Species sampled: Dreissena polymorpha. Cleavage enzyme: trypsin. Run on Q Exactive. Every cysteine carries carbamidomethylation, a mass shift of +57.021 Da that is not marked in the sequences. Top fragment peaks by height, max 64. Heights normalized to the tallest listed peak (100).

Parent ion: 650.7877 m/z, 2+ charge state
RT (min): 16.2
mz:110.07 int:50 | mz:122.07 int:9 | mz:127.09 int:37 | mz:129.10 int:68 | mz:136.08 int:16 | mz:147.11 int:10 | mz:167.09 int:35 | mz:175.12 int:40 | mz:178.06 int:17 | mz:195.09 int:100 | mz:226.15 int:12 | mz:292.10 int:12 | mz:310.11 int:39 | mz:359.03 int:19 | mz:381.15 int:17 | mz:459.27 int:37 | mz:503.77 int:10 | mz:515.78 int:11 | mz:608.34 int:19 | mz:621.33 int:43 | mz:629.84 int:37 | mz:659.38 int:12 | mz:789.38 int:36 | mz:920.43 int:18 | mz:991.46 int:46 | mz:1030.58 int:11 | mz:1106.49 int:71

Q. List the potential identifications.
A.
1) GHDAMSQDNVAR - 99%

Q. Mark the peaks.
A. 110.07 [immonium H]; 167.09 [a2]; 175.12 [y1]; 195.09 [b2]; 292.10 [b3-H2O]; 310.11 [b3]; 381.15 [b4]; 459.27 [y4]; 789.38 [y7]; 920.43 [y8]; 991.46 [y9]; 1106.49 [y10]

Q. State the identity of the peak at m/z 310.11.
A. The signal at m/z 310.11 corresponds to b3, namely the first 3 residues (GHD), charge 1+.

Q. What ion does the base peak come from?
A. m/z 195.09 corresponds to b2, i.e. the first 2 residues (GH), charge 1+.